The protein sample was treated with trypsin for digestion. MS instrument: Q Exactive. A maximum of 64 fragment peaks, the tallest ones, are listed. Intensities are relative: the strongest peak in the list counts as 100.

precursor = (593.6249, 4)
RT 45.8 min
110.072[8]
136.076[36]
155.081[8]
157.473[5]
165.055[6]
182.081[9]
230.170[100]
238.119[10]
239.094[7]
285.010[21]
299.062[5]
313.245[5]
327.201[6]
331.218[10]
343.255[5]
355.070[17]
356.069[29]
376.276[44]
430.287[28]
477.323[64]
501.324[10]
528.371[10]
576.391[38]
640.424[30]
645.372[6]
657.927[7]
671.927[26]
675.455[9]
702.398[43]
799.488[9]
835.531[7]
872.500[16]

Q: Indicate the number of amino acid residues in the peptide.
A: Peptide length = 18 residues.

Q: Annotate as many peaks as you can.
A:
* 376.276 = y1 +K[+229.1629]
* 477.323 = y2 +T
* 576.391 = y3 +V
* 675.455 = y4 +V
* 343.255 = b1 +[+229.1629]-I
* 501.324 = b3 +GT
* 645.372 = b5 +SG
* 702.398 = b6 +G
* 872.500 = b8 +IG
* 671.927 = b10++ +LK[+229.1629]
* 799.488 = b13++ +PGT
* 155.081 = int. PG
* 528.371 = int. GLK[+229.1629]
* 230.170 = cleaved tag

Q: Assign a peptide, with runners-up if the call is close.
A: [+229.1629]-IGTSGGIGLK[+229.1629]PGTVVVTK[+229.1629] (high, 99%)

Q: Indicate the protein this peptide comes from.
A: Uridine phosphorylase (upp1, A0A8M6YTG2), residues 143 to 160.

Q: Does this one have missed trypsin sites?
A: None present.

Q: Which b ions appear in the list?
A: b1, b3, b5, b6, b8, b10 and b13.